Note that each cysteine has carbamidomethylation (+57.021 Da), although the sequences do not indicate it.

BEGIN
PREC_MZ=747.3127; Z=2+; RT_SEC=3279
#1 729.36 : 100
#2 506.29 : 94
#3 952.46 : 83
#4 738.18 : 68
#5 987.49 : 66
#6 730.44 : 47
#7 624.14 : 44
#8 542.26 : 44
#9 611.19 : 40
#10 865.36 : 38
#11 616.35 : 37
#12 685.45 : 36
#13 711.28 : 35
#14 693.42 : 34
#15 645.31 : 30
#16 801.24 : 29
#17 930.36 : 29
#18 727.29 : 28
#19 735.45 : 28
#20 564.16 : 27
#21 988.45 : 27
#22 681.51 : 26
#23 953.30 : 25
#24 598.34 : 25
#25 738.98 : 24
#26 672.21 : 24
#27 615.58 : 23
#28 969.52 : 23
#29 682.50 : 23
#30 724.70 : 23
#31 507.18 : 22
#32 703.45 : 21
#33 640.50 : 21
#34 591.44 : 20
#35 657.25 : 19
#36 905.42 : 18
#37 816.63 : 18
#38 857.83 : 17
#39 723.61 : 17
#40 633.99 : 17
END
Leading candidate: GCQPVSTAECQAW (confidence 0.70); alternatively anything else (confidence 0.30)
What each peak is:
m/z 564.16: y4
m/z 693.42: y5
m/z 865.36: y7
m/z 952.46: y8
m/z 542.26: b5
m/z 801.24: b8
m/z 930.36: b9
m/z 738.18: precursor-H2O++
m/z 953.30: y8 13C

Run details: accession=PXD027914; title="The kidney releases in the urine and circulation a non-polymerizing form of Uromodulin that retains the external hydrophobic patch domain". Source organism: Homo sapiens. Conditions of this sample: method: Orbitrap Fusion Lumos, chymotrypsin digest, CID. The proteins underwent chymotrypsin digestion. Ion dissociation was performed by CID. Low-resolution MS/MS; allow 0.5 m/z on fragment masses.